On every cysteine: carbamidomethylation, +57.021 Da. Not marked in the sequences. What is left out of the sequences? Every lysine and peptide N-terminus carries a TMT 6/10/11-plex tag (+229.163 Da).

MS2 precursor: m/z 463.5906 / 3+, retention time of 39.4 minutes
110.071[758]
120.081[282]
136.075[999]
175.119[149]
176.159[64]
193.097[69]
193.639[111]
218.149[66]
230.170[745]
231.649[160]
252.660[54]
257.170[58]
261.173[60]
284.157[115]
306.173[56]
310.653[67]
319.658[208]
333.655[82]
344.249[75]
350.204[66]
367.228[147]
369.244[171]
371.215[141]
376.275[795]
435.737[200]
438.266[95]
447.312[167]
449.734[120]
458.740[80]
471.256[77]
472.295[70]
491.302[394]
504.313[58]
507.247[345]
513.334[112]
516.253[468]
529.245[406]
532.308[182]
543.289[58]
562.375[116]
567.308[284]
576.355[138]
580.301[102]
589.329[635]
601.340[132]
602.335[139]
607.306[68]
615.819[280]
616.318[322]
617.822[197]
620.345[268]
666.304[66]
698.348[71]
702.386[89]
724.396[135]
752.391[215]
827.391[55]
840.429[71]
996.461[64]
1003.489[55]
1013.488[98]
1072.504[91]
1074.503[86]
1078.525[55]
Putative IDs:
1. RYGYEDK - secure, 98%
Chemical formula: C57[13C]8H99N13[15N]2O18
Monoisotopic mass: 1387.7502 Da
Error: -0.1 ppm
Matched intensity: 43%
Bond coverage: 5 of 6
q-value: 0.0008
Source protein: Large ribosomal subunit protein mL51 (mRpL51, Q9VLJ9)
Species: Drosophila melanogaster
Neutral mass: 1387.750 Da
Peak labels:
376.28: y1
491.30: y2
620.35: y3
840.43: y5
1003.49: y6
193.64: b1 2+
449.73: b5 2+
1013.49: b6
507.25: b6 2+
602.34: y3-H2O
532.31: b2-NH3
589.33: b3-NH3
752.39: b4-NH3
996.46: b6-NH3
136.08: immonium Y
230.17: cleaved tag

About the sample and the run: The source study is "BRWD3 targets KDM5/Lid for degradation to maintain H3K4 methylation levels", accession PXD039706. Sampled organism(s): Drosophila melanogaster. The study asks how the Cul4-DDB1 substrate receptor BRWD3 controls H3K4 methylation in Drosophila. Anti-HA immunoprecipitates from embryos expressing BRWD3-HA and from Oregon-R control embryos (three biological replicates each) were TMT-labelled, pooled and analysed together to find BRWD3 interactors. Conditions of this sample: material: embryos; time: 18-24 h after egg laying; extract: anti-HA immunoprecipitation; mixed conditions: BRWD3-HA IP and Oregon-R control IP, 3 replicates each. The enzyme used for digestion was trypsin. Acquired on Orbitrap Fusion with HCD.